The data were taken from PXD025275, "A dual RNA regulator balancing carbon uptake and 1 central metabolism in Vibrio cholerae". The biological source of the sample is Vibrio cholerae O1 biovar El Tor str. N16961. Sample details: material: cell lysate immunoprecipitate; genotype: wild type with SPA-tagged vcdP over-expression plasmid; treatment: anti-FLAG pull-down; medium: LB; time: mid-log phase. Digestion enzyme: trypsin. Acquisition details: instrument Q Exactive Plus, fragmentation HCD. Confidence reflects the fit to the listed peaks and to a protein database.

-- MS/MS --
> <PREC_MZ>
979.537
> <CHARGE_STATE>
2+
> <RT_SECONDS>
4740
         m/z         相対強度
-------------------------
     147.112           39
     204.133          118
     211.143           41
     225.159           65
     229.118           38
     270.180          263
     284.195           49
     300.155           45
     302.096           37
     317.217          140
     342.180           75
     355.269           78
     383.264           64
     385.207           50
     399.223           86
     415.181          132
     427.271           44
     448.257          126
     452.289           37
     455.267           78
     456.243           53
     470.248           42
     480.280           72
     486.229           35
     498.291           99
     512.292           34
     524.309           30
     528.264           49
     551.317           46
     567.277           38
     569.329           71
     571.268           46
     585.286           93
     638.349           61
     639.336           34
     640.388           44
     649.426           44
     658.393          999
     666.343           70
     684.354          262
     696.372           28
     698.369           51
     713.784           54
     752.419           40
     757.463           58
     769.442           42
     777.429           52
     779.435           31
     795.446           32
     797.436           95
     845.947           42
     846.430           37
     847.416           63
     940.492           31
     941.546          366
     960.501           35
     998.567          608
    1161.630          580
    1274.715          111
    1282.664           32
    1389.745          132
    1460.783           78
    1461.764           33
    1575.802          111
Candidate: VGLLDADIYGPSVPLMLGK, weak / VGLLDADIYGPSVPIMLGK, weak
Neutral mass: 1957.059 Da
Marked peaks for the first candidate:
y1 147.11
y2 204.13
int(PL) 211.14
int(LD) 229.12
b3 270.18
int(GLL) 284.20
int(LDA) 300.16
int(DAD) 302.10
y3 317.22
a4 355.27
b4 383.26
int(GLLD) 399.22
int(LDAD) 415.18
y4 448.26
int(PLML) 455.27
b5-H2O 480.28
b5 498.29
int(PLMLG) 512.29
b6-H2O 551.32
b6 569.33
y6 658.39
b7-H2O 666.34
b7 684.35
y7 757.46
a8 769.44
b8-H2O 779.44
b8 797.44
y9 941.55
b9 960.50
y10 998.57
y11 1161.63
y12 1274.72
b13-H2O 1282.66
y13 1389.75
y14 1460.78
y15 1575.80